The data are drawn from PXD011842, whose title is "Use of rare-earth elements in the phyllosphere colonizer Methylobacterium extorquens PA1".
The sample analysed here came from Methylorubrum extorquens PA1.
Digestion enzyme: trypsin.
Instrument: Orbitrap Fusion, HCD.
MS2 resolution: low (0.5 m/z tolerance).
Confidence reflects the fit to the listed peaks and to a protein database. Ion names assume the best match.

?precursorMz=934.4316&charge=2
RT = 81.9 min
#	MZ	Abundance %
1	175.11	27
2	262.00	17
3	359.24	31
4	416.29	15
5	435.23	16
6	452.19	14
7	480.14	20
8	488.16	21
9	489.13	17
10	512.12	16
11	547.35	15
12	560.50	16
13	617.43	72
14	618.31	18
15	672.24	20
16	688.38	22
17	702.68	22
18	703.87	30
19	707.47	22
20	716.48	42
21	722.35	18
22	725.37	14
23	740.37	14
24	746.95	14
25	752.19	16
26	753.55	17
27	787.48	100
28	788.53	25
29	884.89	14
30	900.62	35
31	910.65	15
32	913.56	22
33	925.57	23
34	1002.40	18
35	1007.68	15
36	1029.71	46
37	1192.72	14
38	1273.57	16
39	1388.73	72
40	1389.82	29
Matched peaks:
| m/z | ion |
|---|---|
| 787.48 | y7 |
| 617.43 | y5 |
| 1388.73 | y12 |
| 1029.71 | y9 |
| 716.48 | y6 |
| 900.62 | y8 |
| 359.24 | y3 |
| 1389.82 | y12+i |
| 175.11 | y1 |
| 788.53 | y7+i |
| 925.57 | prec-H2O²⁺ |
| 707.47 | b6-NH3 |
| 488.16 | y4 |
| 480.14 | b4 |
| 618.31 | y5+i |
| 752.19 | y13²⁺ |
| 452.19 | a4 |
Suggested sequence: MSM[Oxidation]NPFDEIAVEEAIR (prob. 50%); else M[Oxidation]SMNPFDEIAVEEAIR (prob. 50%)
Localization is not certain.
Precursor neutral mass: 1866.849 Da